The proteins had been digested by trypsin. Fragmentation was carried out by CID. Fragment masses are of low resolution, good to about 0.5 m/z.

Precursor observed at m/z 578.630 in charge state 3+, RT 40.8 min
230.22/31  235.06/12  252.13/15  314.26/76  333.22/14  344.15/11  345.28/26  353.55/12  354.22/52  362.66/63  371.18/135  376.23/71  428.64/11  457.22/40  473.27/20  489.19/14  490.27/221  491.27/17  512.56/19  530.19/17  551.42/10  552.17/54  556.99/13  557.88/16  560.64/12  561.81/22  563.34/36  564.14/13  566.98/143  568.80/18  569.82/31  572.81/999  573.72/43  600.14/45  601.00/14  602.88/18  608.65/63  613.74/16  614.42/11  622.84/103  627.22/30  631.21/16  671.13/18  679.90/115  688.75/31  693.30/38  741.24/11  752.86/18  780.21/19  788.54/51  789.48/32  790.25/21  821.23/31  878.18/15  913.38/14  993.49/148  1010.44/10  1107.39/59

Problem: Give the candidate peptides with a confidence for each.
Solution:
1. [+229.1629]-NWYQGDNHNK[+229.1629] (high)

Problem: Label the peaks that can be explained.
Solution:
m/z 314.26: y3²⁺
m/z 371.18: y4²⁺
m/z 376.23: y1
m/z 457.22: y6²⁺
m/z 473.27: y2-NH3
m/z 490.27: y2
m/z 491.27: y2 isotope
m/z 572.81: p-H2O³⁺
m/z 622.84: b8²⁺
m/z 627.22: y3
m/z 679.90: b9²⁺
m/z 693.30: b3
m/z 821.23: b4
m/z 913.38: y6
m/z 993.49: b6
m/z 1107.39: b7

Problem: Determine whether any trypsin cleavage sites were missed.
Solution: No missed sites.